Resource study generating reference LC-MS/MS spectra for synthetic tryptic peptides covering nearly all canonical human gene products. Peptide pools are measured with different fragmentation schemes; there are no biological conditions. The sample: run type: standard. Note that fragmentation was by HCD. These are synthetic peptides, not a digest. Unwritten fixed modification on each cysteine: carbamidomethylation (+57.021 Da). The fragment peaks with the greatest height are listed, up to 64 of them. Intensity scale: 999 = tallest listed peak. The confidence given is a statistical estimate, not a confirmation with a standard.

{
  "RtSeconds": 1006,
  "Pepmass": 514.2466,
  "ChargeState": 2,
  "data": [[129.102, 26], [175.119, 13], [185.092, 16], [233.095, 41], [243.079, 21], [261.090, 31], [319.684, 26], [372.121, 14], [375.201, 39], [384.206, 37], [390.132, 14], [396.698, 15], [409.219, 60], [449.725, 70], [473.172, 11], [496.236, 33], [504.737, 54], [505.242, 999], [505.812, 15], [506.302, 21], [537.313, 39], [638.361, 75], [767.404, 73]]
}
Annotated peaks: 175.119 y1 +R, 409.219 y3 +SF, 537.313 y4 +K, 638.361 y5 +T, 319.684 y5^2+, 767.404 y6 +E, 384.206 y6^2+, 449.725 y7^2+ +M, 261.090 b2 +EM, 390.132 b3 +E, 375.201 y6-H2O^2+, 243.079 b2-H2O, 372.121 b3-H2O, 473.172 b4-H2O, 233.095 a2, 505.242 p-H2O^2+
Peptide matches:
* EMETKSFR | 99%
Modified residues: none | Matched intensity: 90% | Measured neutral mass: 1026.479 Da | Order not fixed by the main ion series: S6-F7